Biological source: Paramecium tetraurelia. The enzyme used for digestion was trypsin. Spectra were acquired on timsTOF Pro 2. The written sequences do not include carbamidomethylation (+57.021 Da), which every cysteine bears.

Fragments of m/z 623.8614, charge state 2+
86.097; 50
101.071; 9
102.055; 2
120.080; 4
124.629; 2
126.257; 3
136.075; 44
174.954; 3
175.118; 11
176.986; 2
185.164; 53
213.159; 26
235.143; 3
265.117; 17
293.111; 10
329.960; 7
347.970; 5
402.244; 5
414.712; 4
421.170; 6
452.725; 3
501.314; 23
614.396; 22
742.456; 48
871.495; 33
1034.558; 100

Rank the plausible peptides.
1) LVYEQLVNIR | very strong, 99%

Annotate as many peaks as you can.
immonium L/I 86.097, immonium Q 101.071, immonium E 102.055, immonium Y 136.075, y1 175.118, a2 185.164, b2 213.159, YE-CO internal 265.117, YE internal 293.111, y3 402.244, YEQ internal 421.170, y4 501.314, y5 614.396, y6 742.456, y7 871.495, y8 1034.558

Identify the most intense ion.
The peak at m/z 1034.558 is assigned to y8, which represents the last 8 residues (YEQLVNIR), charge 1+.